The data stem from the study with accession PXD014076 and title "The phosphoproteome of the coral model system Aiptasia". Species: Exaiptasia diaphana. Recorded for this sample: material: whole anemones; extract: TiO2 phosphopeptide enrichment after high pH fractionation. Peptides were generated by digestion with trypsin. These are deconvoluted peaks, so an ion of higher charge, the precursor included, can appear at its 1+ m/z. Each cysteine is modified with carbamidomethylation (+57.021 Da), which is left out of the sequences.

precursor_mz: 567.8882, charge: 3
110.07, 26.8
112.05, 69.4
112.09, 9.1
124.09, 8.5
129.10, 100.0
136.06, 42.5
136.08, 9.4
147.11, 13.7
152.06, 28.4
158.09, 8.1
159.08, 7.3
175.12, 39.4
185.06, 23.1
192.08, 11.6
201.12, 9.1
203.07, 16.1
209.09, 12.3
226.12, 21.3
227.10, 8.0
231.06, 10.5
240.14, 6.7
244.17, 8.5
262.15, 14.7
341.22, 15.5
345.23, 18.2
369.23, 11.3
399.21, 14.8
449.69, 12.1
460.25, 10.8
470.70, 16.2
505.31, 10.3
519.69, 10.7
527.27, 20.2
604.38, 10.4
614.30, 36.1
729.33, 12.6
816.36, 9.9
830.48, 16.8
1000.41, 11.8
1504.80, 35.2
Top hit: DDDDDS(ph)EPEVTTKR (very likely, 90%)
Molecular formula: C63H101N18O35P | Theoretical neutral mass: 1700.6414 Da | Explained intensity: 16% | Bonds covered: 5 of 13 | Taxon: Exaiptasia diaphana | Peptide ends: one end was not made by the enzyme
Matched peaks:
175.12: y(1) +R
505.31: y(4) +TTK
604.38: y(5) +V
830.48: y(7) +PE
231.06: b(2) +DD
158.09: y(1)-17
203.07: a(2)
112.09: imm(R-17)